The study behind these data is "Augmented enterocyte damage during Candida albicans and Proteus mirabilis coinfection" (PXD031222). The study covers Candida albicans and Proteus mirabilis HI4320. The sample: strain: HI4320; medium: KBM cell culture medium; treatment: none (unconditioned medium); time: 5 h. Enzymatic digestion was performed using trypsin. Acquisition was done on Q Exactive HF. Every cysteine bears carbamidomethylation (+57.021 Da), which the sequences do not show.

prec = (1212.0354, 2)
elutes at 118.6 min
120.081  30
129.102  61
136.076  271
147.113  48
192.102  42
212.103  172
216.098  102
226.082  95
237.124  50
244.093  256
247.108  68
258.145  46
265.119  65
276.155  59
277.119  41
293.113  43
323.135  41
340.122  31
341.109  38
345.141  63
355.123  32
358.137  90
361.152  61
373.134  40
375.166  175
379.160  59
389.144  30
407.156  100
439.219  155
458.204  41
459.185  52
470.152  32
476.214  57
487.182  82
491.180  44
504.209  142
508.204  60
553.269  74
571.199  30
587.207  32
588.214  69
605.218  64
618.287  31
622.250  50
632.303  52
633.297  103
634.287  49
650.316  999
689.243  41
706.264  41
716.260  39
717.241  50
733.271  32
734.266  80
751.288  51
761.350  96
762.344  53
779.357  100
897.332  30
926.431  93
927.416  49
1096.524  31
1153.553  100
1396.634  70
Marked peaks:
ion	m/z
y1	147.11
y2	276.16
y3	439.22
y4	553.27
y5	650.32
y6	779.36
y7	926.43
y9	1096.52
y10	1153.55
y12	1396.63
b2	265.12
b3	379.16
b4	508.20
b5	622.25
b6	751.29
y1-H2O	129.10
y2-H2O	258.15
y5-H2O	632.30
y5-NH3	633.30
y6-H2O	761.35
b2-H2O	247.11
b3-H2O	361.15
b4-NH3	491.18
b5-NH3	605.22
b6-H2O	733.27
b6-NH3	734.27
b7-NH3	897.33
a2	237.12
int(PN)	212.10
int(TN)	216.10
int(NE-H2O)	226.08
int(NE)	244.09
int(FE)	277.12
int(EY)	293.11
int(TNE)	345.14
int(ENE-H2O)	355.12
int(NEN)	358.14
int(ENE)	373.13
int(PNY)	375.17
int(NEY-H2O)	389.14
int(NEY)	407.16
int(TNEN)	459.19
int(NENE)	487.18
int(EPNY)	504.21
imm. F	120.08
imm. Y	136.08
Proposed sequence: YTNENEYINEGGLFEPNYEK - high, 99%
Modifications: none | Molecular formula: C108H151N25O39 | Backbone bonds with an ion: 15 of 19 | Protein match: Iron ABC transporter, substrate-binding protein (PMI2957, B4EZW8) | Protein positions: 91-110 | Taxon: Proteus mirabilis | Neutral mass: 2422.056 Da